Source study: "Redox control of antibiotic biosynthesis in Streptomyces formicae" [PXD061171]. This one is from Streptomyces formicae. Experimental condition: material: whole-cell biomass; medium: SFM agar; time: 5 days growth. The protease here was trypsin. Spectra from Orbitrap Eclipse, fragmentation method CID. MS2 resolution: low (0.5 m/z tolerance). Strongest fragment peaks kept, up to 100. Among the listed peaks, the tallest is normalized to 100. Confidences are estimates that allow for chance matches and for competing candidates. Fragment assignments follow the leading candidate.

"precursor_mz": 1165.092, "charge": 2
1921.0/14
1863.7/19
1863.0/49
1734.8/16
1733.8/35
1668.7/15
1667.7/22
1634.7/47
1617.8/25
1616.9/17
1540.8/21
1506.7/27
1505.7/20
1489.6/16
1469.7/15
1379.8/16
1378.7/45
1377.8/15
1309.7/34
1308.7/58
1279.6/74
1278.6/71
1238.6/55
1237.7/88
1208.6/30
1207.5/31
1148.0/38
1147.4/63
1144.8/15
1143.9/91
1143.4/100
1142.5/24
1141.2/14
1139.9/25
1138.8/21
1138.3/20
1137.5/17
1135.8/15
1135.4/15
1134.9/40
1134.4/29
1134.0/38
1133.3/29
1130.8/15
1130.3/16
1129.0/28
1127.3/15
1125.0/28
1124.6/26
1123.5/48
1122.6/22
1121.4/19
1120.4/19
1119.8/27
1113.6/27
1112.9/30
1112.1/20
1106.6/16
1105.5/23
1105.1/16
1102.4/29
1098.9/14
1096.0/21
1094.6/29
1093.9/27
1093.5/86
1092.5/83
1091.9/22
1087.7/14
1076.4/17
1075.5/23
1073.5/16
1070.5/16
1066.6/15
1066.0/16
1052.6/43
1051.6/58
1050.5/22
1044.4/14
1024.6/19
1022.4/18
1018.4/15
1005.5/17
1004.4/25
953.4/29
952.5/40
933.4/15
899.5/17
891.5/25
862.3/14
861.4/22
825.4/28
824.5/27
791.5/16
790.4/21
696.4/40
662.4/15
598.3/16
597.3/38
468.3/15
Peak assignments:
662.4 → y5
790.4 → y6 +Q
861.4 → y7 +A
1092.5 → y9 +C(cam)A
1207.5 → y10 +D
1278.6 → y11 +A
1505.7 → y13 +QV
468.3 → b1 +(tmtpro)-Y
597.3 → b2 +E
696.4 → b3 +V
824.5 → b4 +Q
952.5 → b5 +Q
1051.6 → b6 +V
1122.6 → b7 +A
1237.7 → b8 +D
1667.7 → b12
1075.5 → y9-NH3
598.3 → b2 M+1
862.3 → y7 M+1
953.4 → b5 M+1
1052.6 → b6 M+1
1076.4 → y9-NH3 M+1
1238.6 → b8 M+1
1668.7 → b12 M+1
Candidate peptides:
  (tmtpro)-YEVQQVADC(cam)AAQLLC(cam)TR	90%
Modifications: a TMTpro tag on the N-terminus, carbamidomethylation on C9 and carbamidomethylation on C15
Molecular formula: C92[13C]7H162N26[15N]2O32S2
Calculated mass: 2328.1527 Da
Explained intensity: 28%
Species: Streptomyces formicae
Measured neutral mass: 2328.169 Da
Residues the ladder does not order: C9-A10, L13-R17